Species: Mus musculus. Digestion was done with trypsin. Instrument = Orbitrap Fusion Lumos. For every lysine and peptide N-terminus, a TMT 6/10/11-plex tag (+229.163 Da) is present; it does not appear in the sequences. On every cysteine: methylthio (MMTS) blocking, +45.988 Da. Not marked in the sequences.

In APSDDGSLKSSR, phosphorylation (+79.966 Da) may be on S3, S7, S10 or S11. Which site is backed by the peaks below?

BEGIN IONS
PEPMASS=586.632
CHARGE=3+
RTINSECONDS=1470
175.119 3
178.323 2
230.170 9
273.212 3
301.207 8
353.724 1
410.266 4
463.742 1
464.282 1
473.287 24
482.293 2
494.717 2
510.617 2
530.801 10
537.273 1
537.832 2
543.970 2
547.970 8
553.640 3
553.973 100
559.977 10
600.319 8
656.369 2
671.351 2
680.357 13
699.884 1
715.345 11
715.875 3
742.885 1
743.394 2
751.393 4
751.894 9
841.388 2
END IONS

The site that agrees with y4²⁺ at 353.724 and y5²⁺ at 410.266 is S7 and not S10. The ions b4 at 600.319 and b5 at 715.345 fit S7 and not S3. Compatible with y4²⁺ at 353.724 and y5²⁺ at 410.266: S7. Not compatible: S11. The site is S7, that is, APSDDGS(ph)LKSSR.

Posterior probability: 99%
Peak assignments: [(175.119, "y1"), (353.724, "y4²⁺"), (410.266, "y5²⁺"), (301.207, "b1"), (600.319, "b4"), (715.345, "b5"), (473.287, "y7-H3PO4²⁺"), (530.801, "y8-H3PO4²⁺"), (680.357, "y11-H3PO4²⁺"), (841.388, "b7-H3PO4"), (656.369, "b9-H3PO4²⁺"), (699.884, "b10-H3PO4²⁺"), (743.394, "b11-H3PO4²⁺"), (273.212, "a1"), (553.973, "parent-H3PO4³⁺"), (230.170, "intact tag")]